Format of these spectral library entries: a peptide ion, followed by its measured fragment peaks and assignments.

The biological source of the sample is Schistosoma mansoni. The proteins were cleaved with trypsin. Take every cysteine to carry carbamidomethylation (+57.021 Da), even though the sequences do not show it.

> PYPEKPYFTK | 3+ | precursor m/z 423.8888
• 88.040 | 3.2
• 99.766 | 5.3
• 101.036 | 3.6
• 101.072 | 4.1
• 102.056 | 4.6 = imm. E
• 104.053 | 10.3
• 110.072 | 15.1
• 113.071 | 5.9
• 120.081 | 29.1 = imm. F
• 128.144 | 5.0
• 129.102 | 88.2 = y1-18
• 130.086 | 18.4 = y1-17
• 136.076 | 40.5 = imm. Y
• 147.105 | 3.5
• 147.113 | 34.4 = y1
• 158.092 | 3.9
• 169.134 | 17.1
• 170.060 | 14.9
• 175.119 | 20.4
• 187.144 | 6.2
• 191.352 | 3.2
• 194.245 | 3.2
• 197.129 | 8.0
• 199.108 | 23.7 = int(PE-28)
• 199.181 | 4.5
• 200.139 | 11.3
• 200.229 | 3.7
• 217.137 | 8.1
• 227.103 | 20.8 = int(PE)
• 230.150 | 6.0 = y2-18
• 233.129 | 100.0 = a2
• 234.144 | 3.3
• 240.135 | 19.0
• 248.160 | 14.6 = y2
• 249.123 | 3.2 = int(FT)
• 261.124 | 31.1 = b2
• 261.156 | 5.6
• 270.160 | 8.3
• 288.204 | 4.2
• 304.161 | 7.0
• 317.175 | 12.9
• 319.174 | 3.2 = y5-18^2+
• 331.198 | 5.7
• 337.188 | 3.7 = int(PEK-18)
• 341.218 | 3.5
• 355.196 | 7.6 = int(PEK)
• 395.229 | 16.4 = y3
• 402.887 | 3.5
• 402.973 | 4.5
• 403.011 | 6.8
• 403.038 | 4.7
• 408.193 | 5.5 = int(PYF)
• 505.274 | 5.7 = y8^2+
• 532.274 | 19.6
• 558.291 | 4.2 = y4
• 619.010 | 4.1
• 620.336 | 5.8
• 655.346 | 41.4 = y5
• 659.377 | 6.5
• 783.440 | 17.7 = y6
• 796.728 | 5.0
• 830.273 | 4.7
• 912.483 | 9.1 = y7
• 1280.844 | 6.9
P(correct): 99%

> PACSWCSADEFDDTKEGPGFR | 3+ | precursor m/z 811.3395
• 169.096 | 31.8 = b2
• 173.129 | 7.5
• 175.119 | 24.5 = y1
• 183.076 | 3.3
• 183.113 | 4.2
• 186.124 | 6.3
• 200.234 | 4.2
• 201.124 | 3.7
• 211.109 | 4.5
• 215.139 | 10.2
• 220.075 | 6.1 = int(CS-28)
• 223.041 | 3.7
• 238.119 | 7.4
• 246.124 | 5.2 = int(SW-28)
• 248.071 | 8.6 = int(CS)
• 260.197 | 5.6
• 267.431 | 4.5
• 274.104 | 4.4 = int(SAD)
• 274.119 | 5.2 = int(SW)
• 301.133 | 9.4 = a3
• 307.140 | 4.5
• 313.112 | 6.3
• 313.188 | 5.1
• 319.107 | 6.5 = int(ACS)
• 322.188 | 9.2 = y2
• 329.129 | 30.1 = b3
• 378.130 | 6.4 = int(FDD)
• 416.162 | 7.2 = b4
• 476.262 | 21.9 = y4
• 533.284 | 100.0 = y5
• 602.240 | 8.3 = b5
• 650.314 | 7.6
• 662.325 | 71.3 = y6
• 693.145 | 7.3
• 734.633 | 5.7
• 741.538 | 6.8
• 746.995 | 7.8
• 748.346 | 7.3
• 790.424 | 14.2 = y7
• 791.416 | 8.7
• 891.468 | 64.5 = y8
• 939.532 | 11.5
• 953.520 | 7.8
• 991.489 | 7.4
• 1006.492 | 53.8 = y9
• 1110.533 | 8.5
• 1121.521 | 58.1 = y10
• 1269.590 | 26.5
• 1397.625 | 21.7 = y12
• 1513.668 | 13.5
• 1583.684 | 30.5 = y14
• 1607.635 | 10.4
• 1671.716 | 17.4
• 1887.358 | 11.0
P(correct): 99%